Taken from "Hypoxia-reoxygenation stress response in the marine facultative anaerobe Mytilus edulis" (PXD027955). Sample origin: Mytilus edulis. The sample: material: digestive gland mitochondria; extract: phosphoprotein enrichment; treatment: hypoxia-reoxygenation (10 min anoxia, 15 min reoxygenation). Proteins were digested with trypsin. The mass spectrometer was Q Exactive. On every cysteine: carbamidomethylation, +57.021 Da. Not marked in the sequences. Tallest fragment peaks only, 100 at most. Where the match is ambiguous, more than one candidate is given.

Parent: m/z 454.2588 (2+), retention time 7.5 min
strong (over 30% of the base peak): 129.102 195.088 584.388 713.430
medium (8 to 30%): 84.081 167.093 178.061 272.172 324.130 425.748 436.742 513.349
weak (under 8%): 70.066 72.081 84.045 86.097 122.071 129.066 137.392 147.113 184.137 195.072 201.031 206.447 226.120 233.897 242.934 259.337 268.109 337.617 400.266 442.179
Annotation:
| m/z | ion |
|---|---|
| 272.172 | y2 |
| 400.266 | y3 |
| 513.349 | y4 |
| 584.388 | y5 |
| 713.430 | y6 |
| 425.748 | y7^2 |
| 195.088 | b2 |
| 324.130 | b3 |
| 167.093 | a2 |
| 70.066 | immonium P |
| 84.045 | immonium E-18 |
| 84.081 | immonium K-17 |
| 86.097 | immonium L/I |
Sequence: GHEALKPR (secure)
Formula: C39H66N14O11
Calculated monoisotopic mass: 906.5035 Da
Matched intensity: 68%
Measured neutral mass: 906.503 Da